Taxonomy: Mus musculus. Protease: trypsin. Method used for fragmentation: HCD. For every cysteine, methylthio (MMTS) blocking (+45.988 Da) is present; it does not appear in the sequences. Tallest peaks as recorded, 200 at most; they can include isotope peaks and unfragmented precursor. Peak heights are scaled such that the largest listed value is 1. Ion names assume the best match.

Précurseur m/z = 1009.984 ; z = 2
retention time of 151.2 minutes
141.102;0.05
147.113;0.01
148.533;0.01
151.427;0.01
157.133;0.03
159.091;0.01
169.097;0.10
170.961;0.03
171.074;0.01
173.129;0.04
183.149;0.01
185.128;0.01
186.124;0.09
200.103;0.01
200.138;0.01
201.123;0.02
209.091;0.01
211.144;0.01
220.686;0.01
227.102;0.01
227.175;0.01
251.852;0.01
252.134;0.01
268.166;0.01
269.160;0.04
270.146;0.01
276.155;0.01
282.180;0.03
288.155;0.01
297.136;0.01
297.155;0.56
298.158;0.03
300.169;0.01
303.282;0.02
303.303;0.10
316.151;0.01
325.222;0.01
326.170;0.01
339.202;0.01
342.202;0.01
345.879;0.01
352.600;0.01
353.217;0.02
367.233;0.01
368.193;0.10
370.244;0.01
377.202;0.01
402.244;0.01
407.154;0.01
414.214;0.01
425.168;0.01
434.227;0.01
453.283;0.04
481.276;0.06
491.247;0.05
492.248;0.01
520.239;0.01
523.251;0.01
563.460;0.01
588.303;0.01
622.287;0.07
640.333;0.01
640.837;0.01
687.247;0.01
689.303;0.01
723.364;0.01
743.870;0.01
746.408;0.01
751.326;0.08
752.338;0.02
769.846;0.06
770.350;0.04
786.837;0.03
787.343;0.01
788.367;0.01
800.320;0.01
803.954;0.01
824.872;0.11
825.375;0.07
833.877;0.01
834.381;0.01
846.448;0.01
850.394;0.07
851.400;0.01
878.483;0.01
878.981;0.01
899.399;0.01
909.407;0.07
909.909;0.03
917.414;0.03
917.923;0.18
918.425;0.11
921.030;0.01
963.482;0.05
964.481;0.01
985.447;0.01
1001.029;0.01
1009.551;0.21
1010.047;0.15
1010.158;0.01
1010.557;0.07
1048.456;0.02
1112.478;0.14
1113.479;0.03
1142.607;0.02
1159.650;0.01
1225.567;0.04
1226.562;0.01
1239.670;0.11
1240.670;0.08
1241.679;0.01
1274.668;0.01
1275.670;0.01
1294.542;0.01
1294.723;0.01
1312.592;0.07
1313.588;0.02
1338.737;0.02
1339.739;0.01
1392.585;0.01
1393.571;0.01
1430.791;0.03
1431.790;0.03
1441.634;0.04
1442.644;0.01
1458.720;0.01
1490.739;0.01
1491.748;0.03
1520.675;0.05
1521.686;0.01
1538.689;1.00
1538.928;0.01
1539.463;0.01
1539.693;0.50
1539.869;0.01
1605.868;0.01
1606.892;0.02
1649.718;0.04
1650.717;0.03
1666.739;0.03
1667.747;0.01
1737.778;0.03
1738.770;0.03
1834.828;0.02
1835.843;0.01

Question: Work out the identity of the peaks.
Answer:
147.113: y1 +K
276.155: y2 +E
377.202: y3 +T
434.227: y4 +G
491.247: y5 +G
622.287: y6 +M
751.326: y7 +E
850.394: y8 +V
963.482: y9 +I
1112.478: y10 +C
1225.567: y11 +L
1312.592: y12 +S
1441.634: y13 +E
1538.689: y14 +P
769.846: y14++
1666.739: y15 +Q
833.877: y15++
1737.778: y16 +A
1834.828: y17 +P
917.923: y17++
185.128: b2 +AL
282.180: b3 +P
353.217: b4 +A
481.276: b5 +Q
1520.675: y14-H2O
1649.718: y15-NH3
824.872: y15-H2O++
909.407: y17-NH3++
157.133: a2
325.222: a4
453.283: a5
141.102: int PA-CO
169.097: int PA
173.129: int SL-CO
183.149: int LP-CO
200.103: int AQ
201.123: int SL
209.091: int PE-H2O
211.144: int LP
227.102: int PE
297.155: int PAQ
342.202: int IVE
523.251: int PAQPE
689.303: int PESLCI
298.158: int PAQ isotope
492.248: y5 isotope
770.350: y14++ isotope
825.375: y15-H2O++ isotope
834.381: y15++ isotope
851.400: y8 isotope
909.909: y17-NH3++ isotope
918.425: y17++ isotope
964.481: y9 isotope
1113.479: y10 isotope
1226.562: y11 isotope
1313.588: y12 isotope
1442.644: y13 isotope
1521.686: y14-H2O isotope
1539.693: y14 isotope
1650.717: y15-NH3 isotope
1667.747: y15 isotope
1738.770: y16 isotope
1835.843: y17 isotope

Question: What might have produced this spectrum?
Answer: ALPAQPESLCIVEMGGTEK [confident, 99%]